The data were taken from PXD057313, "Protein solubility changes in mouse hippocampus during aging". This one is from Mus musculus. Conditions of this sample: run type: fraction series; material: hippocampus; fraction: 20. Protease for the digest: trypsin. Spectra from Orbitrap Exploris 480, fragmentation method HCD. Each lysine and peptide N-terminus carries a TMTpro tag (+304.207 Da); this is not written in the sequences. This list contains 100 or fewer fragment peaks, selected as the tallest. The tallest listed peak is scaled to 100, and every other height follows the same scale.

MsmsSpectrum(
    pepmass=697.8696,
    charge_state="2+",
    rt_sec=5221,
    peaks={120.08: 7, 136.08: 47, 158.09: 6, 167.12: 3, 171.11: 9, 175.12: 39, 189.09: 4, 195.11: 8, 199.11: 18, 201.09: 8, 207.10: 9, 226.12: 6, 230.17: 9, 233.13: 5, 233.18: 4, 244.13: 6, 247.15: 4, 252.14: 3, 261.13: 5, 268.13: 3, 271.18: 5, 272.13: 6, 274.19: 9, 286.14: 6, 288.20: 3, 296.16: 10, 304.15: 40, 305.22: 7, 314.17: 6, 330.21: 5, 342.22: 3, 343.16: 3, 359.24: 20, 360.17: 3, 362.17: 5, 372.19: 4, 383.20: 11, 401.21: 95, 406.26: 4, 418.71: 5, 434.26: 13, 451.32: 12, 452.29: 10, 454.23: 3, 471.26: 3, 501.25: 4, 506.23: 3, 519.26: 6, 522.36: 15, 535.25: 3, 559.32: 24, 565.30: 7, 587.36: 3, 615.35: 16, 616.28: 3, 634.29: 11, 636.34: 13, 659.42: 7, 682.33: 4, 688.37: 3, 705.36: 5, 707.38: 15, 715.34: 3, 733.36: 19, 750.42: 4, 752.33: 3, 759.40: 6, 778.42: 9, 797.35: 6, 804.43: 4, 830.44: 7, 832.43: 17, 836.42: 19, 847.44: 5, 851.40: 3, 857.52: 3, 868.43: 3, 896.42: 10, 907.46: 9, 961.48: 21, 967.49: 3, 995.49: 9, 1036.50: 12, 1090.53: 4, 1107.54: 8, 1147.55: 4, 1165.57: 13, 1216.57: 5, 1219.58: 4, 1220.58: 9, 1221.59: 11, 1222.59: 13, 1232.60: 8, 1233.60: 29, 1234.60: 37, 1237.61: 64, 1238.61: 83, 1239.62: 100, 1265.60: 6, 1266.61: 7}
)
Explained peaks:
- 158.09: y1-NH3
- 175.12: y1
- 271.18: y2-NH3
- 288.20: y2
- 305.22: whole tag
- 342.22: y3-NH3
- 359.24: y3
- 406.26: a1
- 434.26: b1
- 471.26: y4-NH3
- 559.32: y5
- 565.30: b2
- 636.34: b3
- 688.37: y6
- 707.38: b4
- 759.40: y7
- 830.44: y8
- 836.42: b5
- 907.46: b6
- 961.48: y9
- 1036.50: b7
- 1107.54: b8
Best candidate: EMAAEAEALR
Conf.: 0.99
Modifications: only the fixed ones
Chemical formula: C52[13C]7H100N14[15N]2O20S
Precursor error: +3.6 ppm
Share of listed intensity explained: 20%
Bonds covered: 9 of 9
Protein match: Bis(5'-adenosyl)-triphosphatase (Fhit, O89106)
Taxon: Mus musculus
Observed mass: 1393.725 Da